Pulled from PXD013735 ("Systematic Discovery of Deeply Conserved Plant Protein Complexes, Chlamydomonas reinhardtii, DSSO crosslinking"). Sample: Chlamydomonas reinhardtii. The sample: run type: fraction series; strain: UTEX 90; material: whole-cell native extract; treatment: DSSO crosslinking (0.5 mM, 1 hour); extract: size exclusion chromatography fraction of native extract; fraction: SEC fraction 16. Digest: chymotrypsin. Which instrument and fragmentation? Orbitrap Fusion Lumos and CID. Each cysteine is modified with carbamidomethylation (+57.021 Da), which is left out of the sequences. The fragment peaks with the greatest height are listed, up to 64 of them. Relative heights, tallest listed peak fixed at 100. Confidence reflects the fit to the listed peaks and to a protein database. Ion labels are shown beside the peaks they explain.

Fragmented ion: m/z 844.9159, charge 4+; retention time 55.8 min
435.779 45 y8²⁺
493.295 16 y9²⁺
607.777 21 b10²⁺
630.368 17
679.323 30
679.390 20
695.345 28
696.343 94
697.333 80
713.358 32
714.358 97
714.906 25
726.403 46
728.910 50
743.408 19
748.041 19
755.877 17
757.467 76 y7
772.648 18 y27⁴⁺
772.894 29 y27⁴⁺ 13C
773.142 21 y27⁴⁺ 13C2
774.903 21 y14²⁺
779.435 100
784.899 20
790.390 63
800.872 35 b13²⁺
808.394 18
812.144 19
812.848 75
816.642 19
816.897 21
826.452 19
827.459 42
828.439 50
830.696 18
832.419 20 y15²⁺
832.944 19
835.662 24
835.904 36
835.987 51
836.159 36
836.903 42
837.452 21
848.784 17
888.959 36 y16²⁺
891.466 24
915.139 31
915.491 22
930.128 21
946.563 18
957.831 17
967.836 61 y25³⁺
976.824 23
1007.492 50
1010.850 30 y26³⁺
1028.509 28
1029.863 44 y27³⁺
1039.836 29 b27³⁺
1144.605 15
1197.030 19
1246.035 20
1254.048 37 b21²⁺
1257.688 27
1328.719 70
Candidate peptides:
- CEGEPIKREDEEKLDEVGYDDIGGVRKQL (probable, 90%)
Mods: only the fixed ones
Chemical formula: C142H230N40O53S
Calculated mass: 3375.6253 Da
Explained intensity: 24%
Bond coverage: 11 of 28
Measured neutral mass: 3375.634 Da
Order not shown by the fragments: C1-E2, P5-D10, E11-K13, E16-D20, G23-K27, Q28-L29